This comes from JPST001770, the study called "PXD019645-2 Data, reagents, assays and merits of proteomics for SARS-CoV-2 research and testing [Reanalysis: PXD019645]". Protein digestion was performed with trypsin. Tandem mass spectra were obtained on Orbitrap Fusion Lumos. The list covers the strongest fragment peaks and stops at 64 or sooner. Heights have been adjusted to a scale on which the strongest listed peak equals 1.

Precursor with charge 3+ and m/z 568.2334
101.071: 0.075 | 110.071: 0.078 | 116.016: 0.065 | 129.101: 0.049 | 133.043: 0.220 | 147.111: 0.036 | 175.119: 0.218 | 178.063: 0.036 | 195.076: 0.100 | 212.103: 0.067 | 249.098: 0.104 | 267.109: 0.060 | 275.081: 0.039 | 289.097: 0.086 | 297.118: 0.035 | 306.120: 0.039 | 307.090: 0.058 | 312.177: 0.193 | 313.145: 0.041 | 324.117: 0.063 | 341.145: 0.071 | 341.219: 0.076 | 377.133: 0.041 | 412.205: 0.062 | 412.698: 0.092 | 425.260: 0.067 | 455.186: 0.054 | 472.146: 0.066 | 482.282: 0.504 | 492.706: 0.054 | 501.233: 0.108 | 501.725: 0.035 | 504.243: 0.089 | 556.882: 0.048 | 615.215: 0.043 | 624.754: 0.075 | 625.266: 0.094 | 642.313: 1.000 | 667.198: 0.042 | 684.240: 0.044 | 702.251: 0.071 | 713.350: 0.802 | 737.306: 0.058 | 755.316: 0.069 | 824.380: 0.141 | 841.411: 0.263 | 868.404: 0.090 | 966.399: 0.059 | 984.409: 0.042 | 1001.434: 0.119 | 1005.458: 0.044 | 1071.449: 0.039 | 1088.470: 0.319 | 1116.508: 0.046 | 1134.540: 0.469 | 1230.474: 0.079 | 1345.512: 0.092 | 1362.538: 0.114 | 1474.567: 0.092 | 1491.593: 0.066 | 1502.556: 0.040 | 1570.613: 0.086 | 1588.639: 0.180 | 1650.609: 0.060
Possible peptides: {"NPENC(+57.02)SC(+57.02)QAC(+57.02)GLHR": 0.99}
Modified residues: carbamidomethylation on C5, carbamidomethylation on C7 and carbamidomethylation on C10; Calculated mass: 1701.6770 Da; Intensity explained: 71%; Bonds covered: 13 of 13; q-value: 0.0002; Residues whose order the peaks leave open: none
Explained peaks: 175.119 y1, 312.177 y2, 425.260 y3, 482.282 y4, 642.313 y5, 713.350 y6, 841.411 y7, 1001.434 y8, 1088.470 y9, 624.754 y10 2+, 1362.538 y11, 1491.593 y12, 1588.639 y13, 212.103 b2, 341.145 b3, 455.186 b4, 615.215 b5, 702.251 b6, 824.380 y7-NH3, 412.698 y7-NH3 2+, 984.409 y8-NH3, 492.706 y8-NH3 2+, 1071.449 y9-NH3, 1345.512 y11-NH3, 1474.567 y12-NH3, 195.076 b2-NH3, 324.117 b3-NH3, 684.240 b6-H2O, 275.081 internal NC(+57.02), 289.097 internal C(+57.02)Q, 101.071 imm(Q), 110.071 imm(H), 133.043 imm(C(cam))